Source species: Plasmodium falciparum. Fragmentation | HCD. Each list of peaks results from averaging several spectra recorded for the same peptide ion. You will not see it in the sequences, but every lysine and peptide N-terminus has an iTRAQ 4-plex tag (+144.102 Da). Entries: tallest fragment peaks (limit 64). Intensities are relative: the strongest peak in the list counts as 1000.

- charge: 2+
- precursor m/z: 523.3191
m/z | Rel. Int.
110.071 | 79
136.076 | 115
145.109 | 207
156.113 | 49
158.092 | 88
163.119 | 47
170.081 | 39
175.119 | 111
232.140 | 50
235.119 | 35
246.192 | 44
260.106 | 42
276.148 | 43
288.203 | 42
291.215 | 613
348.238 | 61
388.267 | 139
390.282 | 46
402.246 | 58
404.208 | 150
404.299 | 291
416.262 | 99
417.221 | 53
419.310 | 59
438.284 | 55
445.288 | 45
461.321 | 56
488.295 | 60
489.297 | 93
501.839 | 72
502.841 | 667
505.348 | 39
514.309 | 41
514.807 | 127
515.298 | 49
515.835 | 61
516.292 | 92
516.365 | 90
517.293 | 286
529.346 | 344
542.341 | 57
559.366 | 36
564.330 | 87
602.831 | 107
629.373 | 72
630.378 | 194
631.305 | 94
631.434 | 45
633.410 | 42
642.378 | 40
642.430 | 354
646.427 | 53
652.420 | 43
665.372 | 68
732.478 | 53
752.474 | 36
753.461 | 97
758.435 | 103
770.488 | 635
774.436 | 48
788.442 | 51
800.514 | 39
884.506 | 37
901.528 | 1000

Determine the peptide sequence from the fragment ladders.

The precursor's neutral mass is 1044.624 Da, given m/z 523.3191 and charge 2+.

y series | from C-terminus | start H2O + H+ (19.018):
y1 175.119: +156.101 = R
y2 288.203: +113.084 = L/I
y3 416.262: +128.059 = Q
y4 529.346: +113.084 = L/I
y5 642.430: +113.084 = L/I
y6 770.488: +128.058 = Q
Interval from the last y ion to the full peptide (MH+): 275.14 = M with the terminal +144.10

From a start of one proton (1.007), the b ions read from the N-terminal end:
b1 276.148: +275.141 = M with the terminal +144.10
b2 404.208: +128.060 = Q
b3 517.293: +113.085 = L/I
b4 630.378: +113.085 = L/I
b5 758.435: +128.057 = Q
Last b -> MH+ - H2O (whole peptide): 269.19 = a mass that would fit L/I + R

Match = MQILQLR, mass (calc.) = 1044.624 Da. These steps cannot tell L from I.

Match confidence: 99%
Assignments:
| m/z | ion |
|---|---|
| 175.119 | y1 |
| 288.203 | y2 |
| 416.262 | y3 |
| 529.346 | y4 |
| 642.430 | y5 |
| 770.488 | y6 |
| 276.148 | b1 |
| 404.208 | b2 |
| 517.293 | b3 |
| 630.378 | b4 |
| 758.435 | b5 |
| 158.092 | y1-NH3 |
| 753.461 | y6-NH3 |
| 489.297 | a3 |
| 514.309 | prec-H2O²⁺ |
| 514.807 | prec-NH3²⁺ |
| 145.109 | tag ion |